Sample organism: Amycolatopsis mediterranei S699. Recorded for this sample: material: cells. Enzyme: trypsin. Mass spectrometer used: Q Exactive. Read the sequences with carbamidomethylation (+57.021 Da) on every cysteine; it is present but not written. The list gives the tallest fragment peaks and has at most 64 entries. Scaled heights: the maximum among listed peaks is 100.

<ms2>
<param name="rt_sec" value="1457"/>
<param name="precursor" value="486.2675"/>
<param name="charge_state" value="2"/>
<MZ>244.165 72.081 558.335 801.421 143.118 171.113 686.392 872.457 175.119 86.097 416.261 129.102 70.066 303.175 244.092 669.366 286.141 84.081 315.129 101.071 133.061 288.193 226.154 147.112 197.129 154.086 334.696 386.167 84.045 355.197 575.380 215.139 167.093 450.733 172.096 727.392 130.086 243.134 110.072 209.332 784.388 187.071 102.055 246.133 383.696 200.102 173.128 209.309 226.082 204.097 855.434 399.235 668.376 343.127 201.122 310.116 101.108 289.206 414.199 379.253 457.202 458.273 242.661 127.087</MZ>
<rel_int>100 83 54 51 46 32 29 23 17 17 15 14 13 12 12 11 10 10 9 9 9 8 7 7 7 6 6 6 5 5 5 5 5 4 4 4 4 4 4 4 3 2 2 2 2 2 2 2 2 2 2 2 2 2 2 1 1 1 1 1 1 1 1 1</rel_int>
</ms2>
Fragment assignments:
- y(1) +R, 175.12
- y(2) +Q, 303.18
- y(3) +I, 416.26
- y(5) +AA, 558.34
- y(6) +Q, 686.39
- y(7) +D, 801.42
- y(8) +A, 872.46
- b(2) +VA, 171.11
- b(3) +D, 286.14
- b(4) +Q, 414.20
- y(3)-NH3, 399.24
- y(7)-NH3, 784.39
- y(8)-NH3, 855.43
- a(2), 143.12
- internal-AD, 187.07
- internal-QA, 200.10
- internal-DQ, 244.09
- internal-ADQ, 315.13
- internal-ADQA, 386.17
- V immonium, 72.08
- Q-NH3 immonium, 84.05
- L/I immonium, 86.10
- Q immonium, 101.07
ID: VADQAAIQR
Match confidence: very high, 99%
Other candidates: n/a
Elemental formula: C40H70N14O14
Calculated mass: 970.5196 Da
Mass error: +0.9 ppm
Share of listed intensity explained: 62%
Bonds covered: 7 of 8
From protein: Uncharacterized protein (RAM_41645, A0A9R0UDC5)
Position in protein: 193-201
Precursor neutral mass: 970.520 Da
Order not fixed by the main ion series: none